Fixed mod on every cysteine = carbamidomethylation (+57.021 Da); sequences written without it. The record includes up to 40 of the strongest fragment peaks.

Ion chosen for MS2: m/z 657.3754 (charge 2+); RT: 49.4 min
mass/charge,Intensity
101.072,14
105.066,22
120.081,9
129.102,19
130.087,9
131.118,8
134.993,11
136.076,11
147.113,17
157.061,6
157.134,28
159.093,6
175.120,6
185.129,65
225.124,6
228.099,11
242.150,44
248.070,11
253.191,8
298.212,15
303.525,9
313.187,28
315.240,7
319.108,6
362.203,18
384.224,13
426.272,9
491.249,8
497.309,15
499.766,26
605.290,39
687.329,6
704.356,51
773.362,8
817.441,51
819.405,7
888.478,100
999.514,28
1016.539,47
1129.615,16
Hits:
- LAIQALVNESQK (firm, 99%)
Mods: none | Chemical formula: C57H100N16O19 | Mass error: +0.9 ppm | Matched intensity: 81% | Bond coverage: 9 of 11 | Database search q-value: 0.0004 | Protein match: Argininosuccinate synthase (argG, A0ABT6TX54) | Residues whose order the peaks leave open: L1-A2, S10-Q11
Peak annotations:
Imm-Q	101.072
y1-H2O	129.102
y1-NH3	130.087
y1	147.113
a2	157.134
b2	185.129
int IQ	242.150
b3	298.212
int AIQ	313.187
y3	362.203
int AIQA	384.224
b4	426.272
y4	491.249
b5	497.309
y9-H2O^2	499.766
y5	605.290
y6-NH3	687.329
y6	704.356
y7	817.441
y8	888.478
y9-NH3	999.514
y9	1016.539
y10	1129.615

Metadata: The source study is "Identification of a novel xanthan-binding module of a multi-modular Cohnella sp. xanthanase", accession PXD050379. Species: Cohnella sp. Experimental condition: strain: 56 VKM B-36720; genome: JAZDQE000000000; material: culture supernatant (secretome); extract: in-gel tryptic digest. The protease used was trypsin. Instrument: Q Exactive HF (fragmentation by HCD).